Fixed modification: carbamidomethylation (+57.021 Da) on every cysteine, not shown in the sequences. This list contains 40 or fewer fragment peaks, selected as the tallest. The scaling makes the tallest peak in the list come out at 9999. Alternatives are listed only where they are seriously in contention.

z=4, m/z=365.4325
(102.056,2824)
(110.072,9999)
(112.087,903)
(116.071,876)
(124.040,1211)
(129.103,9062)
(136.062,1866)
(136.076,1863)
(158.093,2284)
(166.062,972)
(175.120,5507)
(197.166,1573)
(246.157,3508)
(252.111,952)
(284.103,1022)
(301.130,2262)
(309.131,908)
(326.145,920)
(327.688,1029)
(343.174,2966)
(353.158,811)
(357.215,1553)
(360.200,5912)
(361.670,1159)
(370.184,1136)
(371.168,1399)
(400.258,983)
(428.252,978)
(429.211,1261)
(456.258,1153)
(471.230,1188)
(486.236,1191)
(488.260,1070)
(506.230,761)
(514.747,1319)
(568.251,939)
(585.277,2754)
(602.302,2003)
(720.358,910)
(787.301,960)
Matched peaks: 175.12 [y1] | 246.16 [y2] | 360.20 [y3] | 488.26 [y5] | 602.30 [y6] | 370.18 [y7^2] | 357.22 [b3] | 428.25 [b4] | 720.36 [b6] | 429.21 [b7^2] | 486.24 [b8^2] | 514.75 [b9^2] | 158.09 [y1-NH3] | 343.17 [y3-NH3] | 471.23 [y5-NH3] | 585.28 [y6-NH3] | 361.67 [y7-NH3^2] | 506.23 [b9-NH3^2] | 400.26 [a4] | 252.11 [internal HN] | 301.13 [internal YH] | 309.13 [internal HNG] | 102.06 [imm E] | 110.07 [imm H] | 112.09 [imm R-NH3] | 136.08 [imm Y]
Proposed sequence: KIDAEYHNGANAR (99%)
Molecular formula: C61H95N21O21; Explained intensity: 71%; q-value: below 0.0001; Neutral mass: 1457.701 Da

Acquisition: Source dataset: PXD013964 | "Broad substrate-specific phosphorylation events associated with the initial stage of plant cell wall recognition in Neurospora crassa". Material from Neurospora crassa was analysed. Sample conditions: strain: FGSC 2489; genotype: wild type; medium: Vogel's salts, pre-grown on 2% sucrose; treatment: cellobiose; dose: 0.5%; time: 2 minute. Protease for the digest: trypsin. Instrument = Q Exactive.